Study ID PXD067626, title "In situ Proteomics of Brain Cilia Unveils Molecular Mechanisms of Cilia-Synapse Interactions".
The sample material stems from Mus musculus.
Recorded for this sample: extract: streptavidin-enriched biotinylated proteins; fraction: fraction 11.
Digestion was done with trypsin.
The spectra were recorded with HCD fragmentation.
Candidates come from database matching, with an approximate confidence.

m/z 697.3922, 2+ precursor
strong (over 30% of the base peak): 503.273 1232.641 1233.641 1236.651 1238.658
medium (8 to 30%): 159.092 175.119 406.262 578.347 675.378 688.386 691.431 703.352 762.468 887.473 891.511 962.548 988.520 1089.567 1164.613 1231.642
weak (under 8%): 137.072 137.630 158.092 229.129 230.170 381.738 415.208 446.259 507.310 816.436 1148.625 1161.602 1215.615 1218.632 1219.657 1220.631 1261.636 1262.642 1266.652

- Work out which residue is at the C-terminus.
  Arginine, R.

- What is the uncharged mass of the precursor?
  Neutral mass = 2 × (m/z − 1.00728) = 1392.770 Da.

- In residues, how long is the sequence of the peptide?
  The peptide has 10 residues.

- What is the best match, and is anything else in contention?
  [+304.2071]-TTAIAEAWAR
Reliability: 99%

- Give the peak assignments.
  158.092  y1-17
159.092  immonium W
175.119  y1
229.129  y2-17
406.262  b1
415.208  y3-17
503.273  y4
507.310  b2
578.347  b3
688.386  precursor-18(2+)
691.431  b4
703.352  y6
762.468  b5
816.436  y7
887.473  y8
891.511  b6
962.548  b7
988.520  y9
1148.625  b8
1219.657  b9

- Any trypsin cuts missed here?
  No missed cleavages.